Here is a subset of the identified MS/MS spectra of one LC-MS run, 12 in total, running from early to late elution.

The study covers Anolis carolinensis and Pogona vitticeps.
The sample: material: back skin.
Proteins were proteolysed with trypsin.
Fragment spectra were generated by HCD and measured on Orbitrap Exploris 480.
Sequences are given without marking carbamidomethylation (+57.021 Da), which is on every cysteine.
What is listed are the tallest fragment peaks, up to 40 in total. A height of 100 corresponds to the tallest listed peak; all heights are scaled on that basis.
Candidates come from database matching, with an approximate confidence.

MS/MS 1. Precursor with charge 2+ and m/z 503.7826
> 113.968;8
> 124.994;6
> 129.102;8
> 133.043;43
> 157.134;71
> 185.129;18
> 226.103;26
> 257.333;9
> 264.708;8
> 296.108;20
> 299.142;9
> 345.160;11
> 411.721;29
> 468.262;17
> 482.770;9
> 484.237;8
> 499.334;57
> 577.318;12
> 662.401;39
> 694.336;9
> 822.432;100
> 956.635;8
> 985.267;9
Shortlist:
* ALCYPRVK (99%)
Precursor mass error: +7.6 ppm
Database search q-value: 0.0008
Peak annotations:
mz,ion
129.102,y1-H2O
133.043,imm C(cam)
157.134,a2
185.129,b2
345.160,b3
411.721,y6^2+
468.262,y7^2+
499.334,y4
662.401,y5
822.432,y6

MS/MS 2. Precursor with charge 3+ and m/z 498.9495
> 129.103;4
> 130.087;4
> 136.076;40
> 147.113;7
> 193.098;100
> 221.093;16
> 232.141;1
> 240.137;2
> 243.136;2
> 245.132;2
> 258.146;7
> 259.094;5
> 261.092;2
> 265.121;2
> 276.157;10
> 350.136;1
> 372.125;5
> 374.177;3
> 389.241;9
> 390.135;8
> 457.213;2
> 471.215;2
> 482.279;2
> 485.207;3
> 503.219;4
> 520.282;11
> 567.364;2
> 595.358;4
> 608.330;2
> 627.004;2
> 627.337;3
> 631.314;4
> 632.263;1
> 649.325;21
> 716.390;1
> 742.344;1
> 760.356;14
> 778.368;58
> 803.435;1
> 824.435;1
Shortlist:
* VREPLPSAVEQAAK (90%)
Precursor mass error: +4.3 ppm
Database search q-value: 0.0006
Peak annotations:
mz,ion
129.103,y1-H2O
130.087,y1-NH3
147.113,y1
482.279,b4
567.364,a5
595.358,b5
627.337,y6-H2O
716.390,y7
803.435,y8
Probably mixed in: GYEEMLEK/2 at m/z 499.73, with b2 221.093, y2 276.157, b3 350.136, y3 389.241, y4 520.282, y5 649.325, y6 778.368

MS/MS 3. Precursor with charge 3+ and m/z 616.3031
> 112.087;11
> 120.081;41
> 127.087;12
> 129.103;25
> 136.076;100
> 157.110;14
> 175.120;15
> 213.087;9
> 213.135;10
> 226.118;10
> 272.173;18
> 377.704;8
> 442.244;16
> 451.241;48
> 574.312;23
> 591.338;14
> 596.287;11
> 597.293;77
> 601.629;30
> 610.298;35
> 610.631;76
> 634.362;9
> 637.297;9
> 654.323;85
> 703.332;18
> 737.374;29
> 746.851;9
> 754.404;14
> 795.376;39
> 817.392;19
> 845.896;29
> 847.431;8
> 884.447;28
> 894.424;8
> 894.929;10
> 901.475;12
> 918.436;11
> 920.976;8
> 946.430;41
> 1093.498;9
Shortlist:
* RTPSPDYEFYYRPR (99%)
Precursor mass error: +4.1 ppm
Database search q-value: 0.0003
Peak annotations:
mz,ion
112.087,imm R-NH3
120.081,imm F
136.076,imm Y
157.110,y1-H2O
175.120,y1
213.087,PD internal
272.173,y2
377.704,y5^2+
442.244,b4
451.241,y6^2+
574.312,y4-NH3
591.338,y4
597.293,y8^2+
610.298,p-H2O^3+
610.631,p-NH3^3+
637.297,b6-NH3
654.323,b6
703.332,y10^2+
737.374,y5-NH3
746.851,y11^2+
754.404,y5
795.376,y12^2+
817.392,b7
845.896,y13^2+
884.447,y6-NH3
901.475,y6
918.436,a8
946.430,b8
1093.498,b9

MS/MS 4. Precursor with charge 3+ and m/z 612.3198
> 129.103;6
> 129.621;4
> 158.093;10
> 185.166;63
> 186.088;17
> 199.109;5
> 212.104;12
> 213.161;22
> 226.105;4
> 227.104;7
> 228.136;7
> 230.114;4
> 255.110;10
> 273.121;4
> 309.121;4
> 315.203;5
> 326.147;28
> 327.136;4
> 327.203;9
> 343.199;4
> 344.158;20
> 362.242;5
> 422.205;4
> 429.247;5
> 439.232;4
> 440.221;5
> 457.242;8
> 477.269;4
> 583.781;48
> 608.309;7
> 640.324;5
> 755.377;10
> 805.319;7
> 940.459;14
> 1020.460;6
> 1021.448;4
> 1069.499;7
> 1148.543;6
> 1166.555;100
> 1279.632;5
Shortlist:
* VLNASAIPEGQFMDSKK (99%)
Precursor mass error: +4.4 ppm
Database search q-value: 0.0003
Peak annotations:
mz,ion
129.103,y1-H2O
158.093,NA-CO internal
185.166,a2
186.088,NA internal
199.109,PE-CO internal
212.104,ASA-H2O internal
213.161,b2
227.104,PE internal
228.136,LN internal
230.114,ASA internal
255.110,NAS-H2O internal
273.121,NAS internal
327.203,b3
343.199,ASAI internal
344.158,NASA internal
362.242,y3
477.269,y4
583.781,y10^2+
608.309,y5
640.324,y11^2+
755.377,y6
940.459,y8
1069.499,y9
1148.543,y10-H2O
1166.555,y10
1279.632,y11

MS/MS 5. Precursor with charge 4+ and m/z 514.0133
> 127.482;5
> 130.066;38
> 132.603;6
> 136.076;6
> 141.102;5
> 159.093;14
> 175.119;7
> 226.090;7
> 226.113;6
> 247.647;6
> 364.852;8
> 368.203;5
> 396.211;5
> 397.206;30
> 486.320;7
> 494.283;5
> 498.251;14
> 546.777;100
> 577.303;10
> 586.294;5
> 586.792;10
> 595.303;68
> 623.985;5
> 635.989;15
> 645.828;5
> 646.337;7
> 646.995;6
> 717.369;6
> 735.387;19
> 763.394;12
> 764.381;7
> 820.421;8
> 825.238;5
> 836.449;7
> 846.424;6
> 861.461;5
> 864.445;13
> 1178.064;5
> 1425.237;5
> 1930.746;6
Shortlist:
* SFRVSWTPPAESVDRYR (90%)
Precursor mass error: +3.1 ppm
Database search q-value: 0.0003
Peak annotations:
mz,ion
136.076,imm Y
159.093,imm W
175.119,y1
247.647,y3^2+
364.852,y9^3+
397.206,y10^3+
494.283,y3
498.251,y8^2+
546.777,y9^2+
577.303,b5
586.294,y10-H2O^2+
586.792,y10-NH3^2+
595.303,y10^2+
645.828,y11^2+
763.394,b6
836.449,a7
846.424,b7-H2O
864.445,b7

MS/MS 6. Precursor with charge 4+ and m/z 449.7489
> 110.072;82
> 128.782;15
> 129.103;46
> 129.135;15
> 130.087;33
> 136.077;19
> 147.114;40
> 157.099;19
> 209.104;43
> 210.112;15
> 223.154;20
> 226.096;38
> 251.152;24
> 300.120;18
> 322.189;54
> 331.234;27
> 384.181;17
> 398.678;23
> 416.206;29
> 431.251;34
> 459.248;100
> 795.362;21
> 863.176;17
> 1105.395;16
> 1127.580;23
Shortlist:
* AHIHIPSDMINHVLAK (90%)
Precursor mass error: +5.7 ppm
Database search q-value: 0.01
Peak annotations:
mz,ion
110.072,imm H
129.103,y1-H2O
130.087,y1-NH3
147.114,y1
209.104,b2
223.154,HI-CO internal
251.152,HI internal
300.120,PSD internal
322.189,b3
331.234,y3
431.251,a4
459.248,b4
1127.580,y10

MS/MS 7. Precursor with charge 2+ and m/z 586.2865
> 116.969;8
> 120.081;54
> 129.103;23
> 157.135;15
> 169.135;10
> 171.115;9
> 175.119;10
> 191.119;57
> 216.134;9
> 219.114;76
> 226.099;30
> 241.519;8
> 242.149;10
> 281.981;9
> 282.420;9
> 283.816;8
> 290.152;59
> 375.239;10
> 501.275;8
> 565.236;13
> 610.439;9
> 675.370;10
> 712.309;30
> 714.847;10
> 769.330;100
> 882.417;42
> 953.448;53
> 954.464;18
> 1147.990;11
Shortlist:
* AFALGFETCR (99%)
Precursor mass error: +7.9 ppm
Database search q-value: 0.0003
Peak annotations:
mz,ion
120.081,imm F
175.119,y1
191.119,a2
219.114,b2
242.149,ALG internal
290.152,b3
565.236,y4
712.309,y5
769.330,y6
882.417,y7
953.448,y8

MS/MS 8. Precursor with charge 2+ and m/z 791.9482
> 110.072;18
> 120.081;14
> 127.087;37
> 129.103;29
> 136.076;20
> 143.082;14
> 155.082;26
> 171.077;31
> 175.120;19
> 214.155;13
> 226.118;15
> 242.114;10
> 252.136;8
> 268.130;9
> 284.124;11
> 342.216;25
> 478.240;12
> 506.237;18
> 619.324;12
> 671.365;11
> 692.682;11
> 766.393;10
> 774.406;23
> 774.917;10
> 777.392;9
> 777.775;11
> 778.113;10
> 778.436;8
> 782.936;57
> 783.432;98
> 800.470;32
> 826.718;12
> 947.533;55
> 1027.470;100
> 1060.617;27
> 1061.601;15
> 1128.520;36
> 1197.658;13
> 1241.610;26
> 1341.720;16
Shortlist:
* QIGSHLFGNELIVR (90%)
Precursor mass error: +12.1 ppm
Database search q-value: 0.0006
Peak annotations:
mz,ion
110.072,imm H
120.081,imm F
175.120,y1
214.155,a2
506.237,b5-NH3
619.324,b6-NH3
671.365,y12^2+
766.393,b7-NH3
782.936,p-H2O^2+
783.432,p-NH3^2+
800.470,y7
947.533,y8
1060.617,y9
1197.658,y10
1341.720,y12

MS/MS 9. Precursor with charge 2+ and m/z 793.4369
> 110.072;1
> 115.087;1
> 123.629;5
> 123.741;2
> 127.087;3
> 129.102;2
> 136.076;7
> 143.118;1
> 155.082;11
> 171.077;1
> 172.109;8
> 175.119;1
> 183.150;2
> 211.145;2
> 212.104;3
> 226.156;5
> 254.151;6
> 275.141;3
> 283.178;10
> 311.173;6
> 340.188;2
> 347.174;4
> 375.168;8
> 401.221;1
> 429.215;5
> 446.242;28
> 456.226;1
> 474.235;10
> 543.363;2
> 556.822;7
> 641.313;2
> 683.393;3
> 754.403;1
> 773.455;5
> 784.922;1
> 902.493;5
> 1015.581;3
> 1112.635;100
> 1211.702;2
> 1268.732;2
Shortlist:
* YGPGVPLETEAIIAR (99%)
Precursor mass error: +5.1 ppm
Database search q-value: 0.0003
Peak annotations:
mz,ion
127.087,GP-CO internal
136.076,imm Y
155.082,GP internal
175.119,y1
183.150,PL-CO internal
211.145,PL internal
212.104,GPG internal
254.151,PGV internal
311.173,GPGV internal
340.188,PLE internal
347.174,a4
375.168,b4
446.242,a5
456.226,b5-H2O
474.235,b5
543.363,y5
556.822,y10^2+
641.313,PLETEA internal
683.393,y13^2+
773.455,y7
784.922,p-NH3^2+
902.493,y8
1015.581,y9
1112.635,y10
1211.702,y11
1268.732,y12

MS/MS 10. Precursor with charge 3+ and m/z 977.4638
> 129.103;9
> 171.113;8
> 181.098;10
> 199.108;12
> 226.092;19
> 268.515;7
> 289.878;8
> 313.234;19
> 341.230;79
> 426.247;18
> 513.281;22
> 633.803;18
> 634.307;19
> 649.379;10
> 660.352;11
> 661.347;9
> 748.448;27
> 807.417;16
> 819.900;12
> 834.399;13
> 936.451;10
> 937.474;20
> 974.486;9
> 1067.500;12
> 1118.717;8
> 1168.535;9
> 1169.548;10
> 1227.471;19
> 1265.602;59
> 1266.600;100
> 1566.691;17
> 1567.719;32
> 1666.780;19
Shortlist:
* RALPPNVSNEEEDDVPTMEFFSPGPR (90%)
Precursor mass error: +4.9 ppm
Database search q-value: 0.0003
Peak annotations:
mz,ion
171.113,PT-CO internal
181.098,PT-H2O internal
199.108,PT internal
313.234,a3
341.230,b3
426.247,y4
513.281,y5
649.379,b6
660.352,y6
748.448,b7
807.417,y7
936.451,y8
1067.500,y9
1265.602,y11

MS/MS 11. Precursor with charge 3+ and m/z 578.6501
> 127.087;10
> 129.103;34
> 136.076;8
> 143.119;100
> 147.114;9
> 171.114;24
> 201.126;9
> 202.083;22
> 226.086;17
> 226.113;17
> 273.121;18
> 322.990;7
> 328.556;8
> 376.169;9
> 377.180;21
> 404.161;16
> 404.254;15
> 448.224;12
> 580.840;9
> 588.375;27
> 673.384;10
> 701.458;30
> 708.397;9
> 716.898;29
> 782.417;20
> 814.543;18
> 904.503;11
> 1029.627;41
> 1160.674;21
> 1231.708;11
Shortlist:
* GLMSNAMSQLIALKEK (99%)
Precursor mass error: +4.0 ppm
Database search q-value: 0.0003
Peak annotations:
mz,ion
129.103,y1-H2O
143.119,a2
147.114,y1
171.114,b2
202.083,SN internal
273.121,SNA internal
404.161,MSNA internal
404.254,y3
580.840,y10^2+
588.375,y5
673.384,y12^2+
701.458,y6
716.898,y13^2+
782.417,y14^2+
814.543,y7
1029.627,y9
1160.674,y10
1231.708,y11

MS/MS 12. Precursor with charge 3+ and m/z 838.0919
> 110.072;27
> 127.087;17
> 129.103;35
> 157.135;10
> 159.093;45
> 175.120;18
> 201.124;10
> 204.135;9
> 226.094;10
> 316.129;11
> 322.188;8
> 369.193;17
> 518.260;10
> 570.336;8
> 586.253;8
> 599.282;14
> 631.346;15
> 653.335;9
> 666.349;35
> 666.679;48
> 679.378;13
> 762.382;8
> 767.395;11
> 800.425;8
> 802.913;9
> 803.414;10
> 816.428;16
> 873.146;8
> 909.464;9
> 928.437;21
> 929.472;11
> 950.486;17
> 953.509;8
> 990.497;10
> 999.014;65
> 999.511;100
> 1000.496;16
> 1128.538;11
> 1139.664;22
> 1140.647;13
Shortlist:
* VTWEPPEFDGNTPILHYVLER (90%)
Precursor mass error: +4.2 ppm
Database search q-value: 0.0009
Peak annotations:
mz,ion
110.072,imm H
159.093,imm W
175.120,y1
201.124,b2
369.193,b3-H2O
570.336,y9^2+
586.253,PPEFD internal
679.378,y5
950.486,y16^2+
990.497,y17-NH3^2+
999.014,y17^2+
999.511,y17^2+ isotope
1139.664,y9